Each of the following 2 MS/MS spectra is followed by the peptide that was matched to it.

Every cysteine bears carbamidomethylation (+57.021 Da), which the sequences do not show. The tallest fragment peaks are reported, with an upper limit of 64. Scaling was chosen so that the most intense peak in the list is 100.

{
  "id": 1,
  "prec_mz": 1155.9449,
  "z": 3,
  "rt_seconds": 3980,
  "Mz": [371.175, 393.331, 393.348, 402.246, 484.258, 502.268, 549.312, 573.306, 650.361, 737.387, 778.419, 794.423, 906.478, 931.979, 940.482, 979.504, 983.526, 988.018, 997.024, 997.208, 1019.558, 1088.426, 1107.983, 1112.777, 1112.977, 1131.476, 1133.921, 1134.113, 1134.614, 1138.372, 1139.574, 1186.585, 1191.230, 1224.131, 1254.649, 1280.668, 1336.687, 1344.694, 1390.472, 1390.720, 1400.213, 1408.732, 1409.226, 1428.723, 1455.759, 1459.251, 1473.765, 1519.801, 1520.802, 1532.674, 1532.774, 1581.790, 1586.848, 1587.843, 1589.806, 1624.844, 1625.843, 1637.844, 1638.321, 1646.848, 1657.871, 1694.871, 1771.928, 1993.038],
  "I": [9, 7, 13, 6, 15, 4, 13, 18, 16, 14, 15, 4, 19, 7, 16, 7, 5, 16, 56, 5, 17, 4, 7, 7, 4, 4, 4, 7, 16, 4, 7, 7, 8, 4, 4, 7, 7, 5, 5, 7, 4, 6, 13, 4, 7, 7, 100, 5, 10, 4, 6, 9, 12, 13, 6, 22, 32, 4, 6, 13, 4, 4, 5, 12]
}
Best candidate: TNDRPSIGNLAGANSLLNALPEEVIQQTFNLR
Match confidence: very likely
Elemental formula: C149H245N45O50
Calculated monoisotopic mass: 3464.8012 Da
Error: +3.4 ppm
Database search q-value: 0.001
Observed mass: 3464.813 Da
Peak identities:
- y3, 402.246
- y4, 549.312
- y5, 650.361
- y6, 778.419
- y7, 906.478
- y8, 1019.558
- y12, 1473.765
- y12^2, 737.387
- y13, 1586.848
- y14, 1657.871
- y15, 1771.928
- y30^2, 1625.843
- b11, 1139.574
- b16, 1581.790
- b17, 1694.871
- b19^2, 940.482
- b20, 1993.038
- b20^2, 997.024
- b24^2, 1224.131
- b25^2, 1280.668
- b26^2, 1344.694
- b27^2, 1408.732
- b28^2, 1459.251
- b29^2, 1532.774
- b30^2, 1589.806
- y12-H2O, 1455.759
- b20-H2O^2, 988.018
- b27-NH3^2, 1400.213
- b31-NH3^2, 1637.844
- b27^2 M+1, 1409.226
- y13 M+1, 1587.843

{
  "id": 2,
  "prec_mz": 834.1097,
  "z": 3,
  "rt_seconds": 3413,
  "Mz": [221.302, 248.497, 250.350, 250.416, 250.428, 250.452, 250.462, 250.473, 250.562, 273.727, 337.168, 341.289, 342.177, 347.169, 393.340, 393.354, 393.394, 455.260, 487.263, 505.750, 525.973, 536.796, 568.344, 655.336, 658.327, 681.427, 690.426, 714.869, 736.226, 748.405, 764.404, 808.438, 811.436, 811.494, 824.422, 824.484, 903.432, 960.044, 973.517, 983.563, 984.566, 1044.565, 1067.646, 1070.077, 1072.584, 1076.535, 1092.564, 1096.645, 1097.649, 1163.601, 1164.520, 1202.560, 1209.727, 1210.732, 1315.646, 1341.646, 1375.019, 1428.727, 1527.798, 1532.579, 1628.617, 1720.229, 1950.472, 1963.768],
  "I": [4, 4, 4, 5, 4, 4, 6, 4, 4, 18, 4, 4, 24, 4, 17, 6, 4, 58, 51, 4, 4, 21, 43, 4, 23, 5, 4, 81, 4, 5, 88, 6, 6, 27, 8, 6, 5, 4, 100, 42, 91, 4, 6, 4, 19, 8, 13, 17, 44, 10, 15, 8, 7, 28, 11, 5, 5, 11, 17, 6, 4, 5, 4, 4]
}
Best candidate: VFDGELQEGQVLIVPQNFAVAAR
Match confidence: very likely
Elemental formula: C113H178N30O34
Calculated monoisotopic mass: 2499.3122 Da
Error: -2.0 ppm
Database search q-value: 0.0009
Observed mass: 2499.307 Da
Peak identities:
- y7, 748.405
- y9, 973.517
- y9^2, 487.263
- y10, 1072.584
- y10^2, 536.796
- y20^2, 1070.077
- b11, 1202.560
- b12, 1315.646
- b13, 1428.727
- b14, 1527.798

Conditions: Proteolysis was carried out with trypsin. Peptides were fragmented with CID and the spectra were recorded on LTQ Orbitrap.